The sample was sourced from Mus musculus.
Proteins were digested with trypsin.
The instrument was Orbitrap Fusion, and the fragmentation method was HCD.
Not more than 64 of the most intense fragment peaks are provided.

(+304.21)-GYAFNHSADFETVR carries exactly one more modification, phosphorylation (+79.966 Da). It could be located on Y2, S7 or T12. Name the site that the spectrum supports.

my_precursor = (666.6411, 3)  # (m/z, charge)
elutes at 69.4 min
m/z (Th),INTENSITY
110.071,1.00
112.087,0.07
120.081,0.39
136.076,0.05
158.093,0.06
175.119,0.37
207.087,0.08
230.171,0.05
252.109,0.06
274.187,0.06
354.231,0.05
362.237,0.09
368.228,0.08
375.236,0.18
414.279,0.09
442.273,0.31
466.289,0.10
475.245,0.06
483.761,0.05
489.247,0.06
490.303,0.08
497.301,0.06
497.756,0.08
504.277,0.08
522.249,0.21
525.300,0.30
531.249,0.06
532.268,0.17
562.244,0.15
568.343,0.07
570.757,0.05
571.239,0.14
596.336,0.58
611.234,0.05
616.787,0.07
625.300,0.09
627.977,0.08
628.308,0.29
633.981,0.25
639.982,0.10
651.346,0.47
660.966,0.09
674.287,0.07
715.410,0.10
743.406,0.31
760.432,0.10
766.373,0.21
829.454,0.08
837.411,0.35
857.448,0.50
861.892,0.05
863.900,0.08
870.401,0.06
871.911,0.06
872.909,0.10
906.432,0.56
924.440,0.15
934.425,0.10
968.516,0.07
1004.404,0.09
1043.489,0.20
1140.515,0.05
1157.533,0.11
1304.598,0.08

Result: site S7, (+304.21)-GYAFNHS(+79.97)ADFETVR. There is a fit between b3 at 596.336, b4 at 743.406 and b5 at 857.448 and S7, and none between b3 at 596.336, b4 at 743.406 and b5 at 857.448 and Y2. The evidence from y5 at 651.346, y6 at 766.373 and y7 at 837.411 fits S7 and not T12.

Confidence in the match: 0.99
Identified fragments:
- immonium H, 110.071
- immonium R-NH3, 112.087
- immonium F, 120.081
- immonium Y, 136.076
- y1-NH3, 158.093
- y1, 175.119
- internal NH, 252.109
- y2, 274.187
- b1, 362.237
- y3, 375.236
- b6-NH3++, 489.247
- a2, 497.301
- b6++, 497.756
- y4, 504.277
- y9-H3PO4++, 522.249
- b2, 525.300
- b7-H3PO4++, 532.268
- a3, 568.343
- y9++, 571.239
- b3, 596.336
- b9-H3PO4++, 625.300
- parent-H3PO4+++, 633.981
- y5, 651.346
- parent-NH3+++, 660.966
- b9++, 674.287
- a4, 715.410
- b4, 743.406
- y6, 766.373
- a5, 829.454
- y7, 837.411
- b5, 857.448
- y8-H3PO4, 906.432
- y8, 1004.404
- y9-H3PO4, 1043.489
- y10-H3PO4, 1157.533
- y11-H3PO4, 1304.598